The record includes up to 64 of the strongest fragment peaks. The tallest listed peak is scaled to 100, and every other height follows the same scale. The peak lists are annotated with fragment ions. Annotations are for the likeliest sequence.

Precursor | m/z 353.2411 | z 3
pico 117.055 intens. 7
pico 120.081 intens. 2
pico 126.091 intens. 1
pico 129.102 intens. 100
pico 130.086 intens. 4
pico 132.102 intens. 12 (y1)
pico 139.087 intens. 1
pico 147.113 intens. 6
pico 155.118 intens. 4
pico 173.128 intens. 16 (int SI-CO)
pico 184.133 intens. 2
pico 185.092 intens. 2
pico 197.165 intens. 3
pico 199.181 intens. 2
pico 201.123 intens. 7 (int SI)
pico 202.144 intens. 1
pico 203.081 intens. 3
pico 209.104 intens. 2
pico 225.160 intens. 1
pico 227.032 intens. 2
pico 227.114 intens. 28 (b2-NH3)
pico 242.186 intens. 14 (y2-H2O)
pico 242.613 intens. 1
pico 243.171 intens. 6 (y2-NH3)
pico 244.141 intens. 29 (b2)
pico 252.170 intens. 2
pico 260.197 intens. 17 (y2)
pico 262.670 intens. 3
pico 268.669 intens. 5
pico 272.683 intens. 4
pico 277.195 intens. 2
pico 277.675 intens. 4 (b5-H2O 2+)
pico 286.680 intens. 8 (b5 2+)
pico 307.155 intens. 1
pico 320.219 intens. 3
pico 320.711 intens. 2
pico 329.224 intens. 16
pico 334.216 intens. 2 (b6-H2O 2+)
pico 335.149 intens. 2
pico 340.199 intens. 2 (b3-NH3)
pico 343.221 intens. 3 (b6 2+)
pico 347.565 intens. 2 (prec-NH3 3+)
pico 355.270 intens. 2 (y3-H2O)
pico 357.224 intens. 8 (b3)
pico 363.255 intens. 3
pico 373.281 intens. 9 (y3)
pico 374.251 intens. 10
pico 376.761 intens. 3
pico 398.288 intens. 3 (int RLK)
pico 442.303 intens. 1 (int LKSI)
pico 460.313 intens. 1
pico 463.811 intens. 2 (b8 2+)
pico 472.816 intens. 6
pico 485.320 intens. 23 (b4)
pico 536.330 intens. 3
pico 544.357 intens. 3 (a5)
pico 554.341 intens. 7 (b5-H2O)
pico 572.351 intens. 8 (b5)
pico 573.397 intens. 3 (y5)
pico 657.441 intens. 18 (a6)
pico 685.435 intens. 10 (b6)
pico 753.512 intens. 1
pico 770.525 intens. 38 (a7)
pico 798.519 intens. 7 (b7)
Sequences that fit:
* SRLKSILKL | 0.99
Modifications: none
Elemental formula: C48H92N14O12
Calculated monoisotopic mass: 1056.7019 Da
Explained intensity: 58%
Bond coverage: 7 of 8
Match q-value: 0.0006
Source protein: Protein LLP homolog (LLPH, Q9BRT6)
Species: Homo sapiens

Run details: Sample organism: Homo sapiens. No protease was added before measurement. The instrument was orbitrap.